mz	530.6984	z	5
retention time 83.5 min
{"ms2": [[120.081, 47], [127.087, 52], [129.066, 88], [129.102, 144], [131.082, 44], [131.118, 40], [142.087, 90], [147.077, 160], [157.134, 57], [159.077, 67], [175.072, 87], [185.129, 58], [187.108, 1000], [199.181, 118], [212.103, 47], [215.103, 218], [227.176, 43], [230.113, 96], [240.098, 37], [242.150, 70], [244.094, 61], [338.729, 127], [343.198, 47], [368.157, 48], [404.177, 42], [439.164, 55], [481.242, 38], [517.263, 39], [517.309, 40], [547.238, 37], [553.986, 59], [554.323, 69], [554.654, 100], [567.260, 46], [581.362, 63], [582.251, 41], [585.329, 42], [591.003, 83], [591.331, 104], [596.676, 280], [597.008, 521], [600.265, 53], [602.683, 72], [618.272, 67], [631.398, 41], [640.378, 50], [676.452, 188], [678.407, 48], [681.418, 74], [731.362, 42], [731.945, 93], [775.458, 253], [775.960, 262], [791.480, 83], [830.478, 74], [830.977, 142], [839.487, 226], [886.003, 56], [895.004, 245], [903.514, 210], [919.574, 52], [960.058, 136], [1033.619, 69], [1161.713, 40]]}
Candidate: DVSSSAALIQQSTTVKNKDIRKFL (very high)
PTMs: none; Calculated monoisotopic mass: 2648.4497 Da; Precursor error: +2.2 ppm; Protein: Large ribosomal subunit protein uL6 (LOC113497792, A0A7E5VYY3); Observed mass: 2648.456 Da
Peak annotations:
- 120.081: imm(F)
- 131.082: internal-SA-28
- 147.077: internal-SS-28
- 157.134: internal-AL-28
- 159.077: internal-SA
- 175.072: internal-SS
- 185.129: internal-AL
- 187.108: a2
- 199.181: internal-LI-28
- 212.103: internal-SAA-18
- 215.103: b2
- 227.176: internal-LI
- 230.113: internal-SAA
- 242.150: internal-IQ
- 338.729: y5^2
- 343.198: internal-SAAL
- 517.309: y8^2
- 547.238: b6
- 581.362: y9^2
- 600.265: b7-18
- 602.683: y15^3
- 618.272: b7
- 640.378: y16^3
- 676.452: y5
- 681.418: y11^2
- 731.362: b8
- 731.945: y12^2
- 775.458: y13^2
- 775.960: y13^2 isotope
- 791.480: y6
- 830.478: y14-18^2
- 830.977: y14-17^2
- 839.487: y14^2
- 895.004: y15-17^2
- 903.514: y15^2
- 919.574: y7
- 960.058: y16^2
- 1033.619: y8
- 1161.713: y9

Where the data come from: This one is from Trichoplusia ni. The sample: strain: High Five cells; material: purified recombinant human UBR4/KCMF1/CALM1 complex with copurified insect proteins; extract: HisTrap affinity and size-exclusion purification. Digestion: Asp-N. Instrument = Orbitrap Exploris 480; fragmentation = HCD.